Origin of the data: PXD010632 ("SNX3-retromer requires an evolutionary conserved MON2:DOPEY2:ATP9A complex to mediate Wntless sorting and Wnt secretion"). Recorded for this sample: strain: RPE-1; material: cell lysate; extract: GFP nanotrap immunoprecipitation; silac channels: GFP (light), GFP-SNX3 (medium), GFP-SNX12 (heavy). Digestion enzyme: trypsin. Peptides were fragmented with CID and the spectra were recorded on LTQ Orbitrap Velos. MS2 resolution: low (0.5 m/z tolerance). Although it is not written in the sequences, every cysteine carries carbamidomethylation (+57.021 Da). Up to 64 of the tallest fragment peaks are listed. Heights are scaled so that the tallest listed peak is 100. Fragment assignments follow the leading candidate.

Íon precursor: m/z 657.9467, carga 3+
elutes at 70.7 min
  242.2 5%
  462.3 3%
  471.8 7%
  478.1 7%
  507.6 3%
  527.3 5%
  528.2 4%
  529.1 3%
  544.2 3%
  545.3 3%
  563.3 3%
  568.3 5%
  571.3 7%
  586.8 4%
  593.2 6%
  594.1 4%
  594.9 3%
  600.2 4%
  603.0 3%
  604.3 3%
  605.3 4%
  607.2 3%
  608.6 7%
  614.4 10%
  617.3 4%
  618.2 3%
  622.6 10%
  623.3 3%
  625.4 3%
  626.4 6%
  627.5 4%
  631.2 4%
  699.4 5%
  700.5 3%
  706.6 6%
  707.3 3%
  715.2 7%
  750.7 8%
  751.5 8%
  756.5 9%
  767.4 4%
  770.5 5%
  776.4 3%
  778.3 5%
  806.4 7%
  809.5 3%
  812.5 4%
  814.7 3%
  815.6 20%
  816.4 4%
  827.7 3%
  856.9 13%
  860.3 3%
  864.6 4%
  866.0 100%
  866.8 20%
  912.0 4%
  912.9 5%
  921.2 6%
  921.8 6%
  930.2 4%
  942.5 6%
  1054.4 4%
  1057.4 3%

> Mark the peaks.
y3 478.1, y4 593.2, y5 756.5, y6 942.5, y7 1057.4, y8 2+ 586.8, y12 2+ 815.6, y13 2+ 866.0, b2 242.2, y13-H2O 2+ 856.9, y14-H2O 3+ 614.4

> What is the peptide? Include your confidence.
LQTEAQEDDWYDCHR[+6.0201]
Confidence: confident
Other candidates: n/a